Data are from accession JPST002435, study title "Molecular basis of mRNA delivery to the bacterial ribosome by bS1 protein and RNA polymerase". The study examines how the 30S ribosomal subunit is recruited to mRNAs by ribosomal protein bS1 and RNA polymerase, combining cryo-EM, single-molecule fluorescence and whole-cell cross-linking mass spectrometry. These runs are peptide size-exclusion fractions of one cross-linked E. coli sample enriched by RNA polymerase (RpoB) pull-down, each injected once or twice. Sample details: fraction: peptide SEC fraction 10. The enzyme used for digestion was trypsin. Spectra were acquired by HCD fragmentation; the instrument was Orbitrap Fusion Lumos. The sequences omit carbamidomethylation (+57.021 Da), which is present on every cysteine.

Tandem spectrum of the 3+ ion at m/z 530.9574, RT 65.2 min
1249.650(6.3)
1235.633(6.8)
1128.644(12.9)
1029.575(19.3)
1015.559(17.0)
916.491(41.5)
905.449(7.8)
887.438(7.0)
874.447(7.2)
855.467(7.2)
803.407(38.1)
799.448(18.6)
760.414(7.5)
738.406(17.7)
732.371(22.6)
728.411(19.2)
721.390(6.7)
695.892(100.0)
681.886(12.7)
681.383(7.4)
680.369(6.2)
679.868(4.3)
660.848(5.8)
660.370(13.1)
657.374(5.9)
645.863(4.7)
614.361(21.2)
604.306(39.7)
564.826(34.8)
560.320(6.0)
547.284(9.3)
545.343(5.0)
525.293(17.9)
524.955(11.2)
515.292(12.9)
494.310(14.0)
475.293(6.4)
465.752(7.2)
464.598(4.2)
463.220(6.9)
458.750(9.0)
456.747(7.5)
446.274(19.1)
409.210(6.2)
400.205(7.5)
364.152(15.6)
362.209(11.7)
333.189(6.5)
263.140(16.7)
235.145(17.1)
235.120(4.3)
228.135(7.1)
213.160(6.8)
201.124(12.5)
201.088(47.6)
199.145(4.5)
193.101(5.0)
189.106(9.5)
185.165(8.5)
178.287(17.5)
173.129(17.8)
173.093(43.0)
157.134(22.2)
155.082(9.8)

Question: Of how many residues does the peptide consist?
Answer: It contains 14 residues.

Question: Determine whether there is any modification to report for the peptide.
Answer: No, nothing to report.

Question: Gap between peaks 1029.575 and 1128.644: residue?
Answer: Subtraction gives 99.069, which matches the residue mass of valine (V) (99.068).

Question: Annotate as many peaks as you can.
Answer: [(560.320, "y4"), (732.371, "y6 +GD"), (803.407, "y7 +A"), (916.491, "y8 +L"), (458.750, "y8++"), (1029.575, "y9 +I"), (515.292, "y9++"), (1128.644, "y10 +V"), (564.826, "y10++"), (614.361, "y11++ +V"), (695.892, "y12++ +Y"), (760.414, "y13++ +E"), (201.088, "b2 +AE"), (364.152, "b3 +Y"), (463.220, "b4 +V"), (173.093, "a2"), (524.955, "p-H2O+++"), (185.165, "int(VI-CO)"), (199.145, "int(VV)"), (213.160, "int(VI)"), (235.145, "int(YV-CO)"), (263.140, "int(YV)"), (362.209, "int(YVV)"), (475.293, "int(YVVI)"), (525.293, "p-H2O+++ iso1")]

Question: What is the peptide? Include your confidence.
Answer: AEYVVILAGDHIYK - 0.99

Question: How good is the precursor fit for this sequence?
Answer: The mass error is +3.2 ppm, as the calculated m/z is 530.9557.